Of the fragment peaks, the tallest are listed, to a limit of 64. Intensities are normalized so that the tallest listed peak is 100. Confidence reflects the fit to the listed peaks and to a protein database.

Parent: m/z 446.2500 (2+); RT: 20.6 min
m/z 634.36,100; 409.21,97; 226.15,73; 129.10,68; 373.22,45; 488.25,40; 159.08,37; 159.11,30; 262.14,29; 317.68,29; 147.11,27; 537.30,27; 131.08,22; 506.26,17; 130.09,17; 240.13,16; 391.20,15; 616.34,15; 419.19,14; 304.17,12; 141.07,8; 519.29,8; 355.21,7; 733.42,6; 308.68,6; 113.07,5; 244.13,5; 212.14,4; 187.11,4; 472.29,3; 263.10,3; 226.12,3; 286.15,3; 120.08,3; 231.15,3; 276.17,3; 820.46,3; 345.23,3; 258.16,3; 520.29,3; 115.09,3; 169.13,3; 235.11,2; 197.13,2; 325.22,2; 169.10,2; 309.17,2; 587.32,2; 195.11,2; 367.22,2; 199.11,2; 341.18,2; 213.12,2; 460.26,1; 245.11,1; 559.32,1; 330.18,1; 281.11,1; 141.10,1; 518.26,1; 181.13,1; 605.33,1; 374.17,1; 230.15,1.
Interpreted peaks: 147.11 -> y1 +K, 262.14 -> y2 +D, 409.21 -> y3 +F, 537.30 -> y4 +K, 634.36 -> y5 +P, 317.68 -> y5 2+, 733.42 -> y6 +V, 367.22 -> y6 2+, 820.46 -> y7 +S, 159.08 -> b2 +AS, 129.10 -> y1-H2O, 130.09 -> y1-NH3, 244.13 -> y2-H2O, 245.11 -> y2-NH3, 391.20 -> y3-H2O, 519.29 -> y4-H2O, 616.34 -> y5-H2O, 308.68 -> y5-H2O 2+, 141.07 -> b2-H2O, 240.13 -> b3-H2O, 131.08 -> a2, 230.15 -> a3, 159.11 -> internal-SV-CO, 169.10 -> internal-SV-H2O, 169.13 -> internal-VP-CO, 187.11 -> internal-SV, 197.13 -> internal-VP, 226.15 -> internal-PK, 235.11 -> internal-FD-CO, 263.10 -> internal-FD, 276.17 -> internal-KF, 325.22 -> internal-VPK, 373.22 -> internal-PKF, 472.29 -> internal-VPKF, 488.25 -> internal-PKFD, 120.08 -> Imm-F
Shortlist:
1. ASVPKFDK, near certain, 99%
Chemical formula: C41H66N10O12
Theoretical neutral mass: 890.4862 Da
Precursor mass error: -0.8 ppm
Share of listed intensity explained: 88%
Backbone bonds with an ion: 7 of 7
Precursor neutral mass: 890.485 Da
Stretches of unproven order: none

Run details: Recorded for this sample: run type: standard. Which fragmentation method? HCD. These are synthetic peptides, not a digest.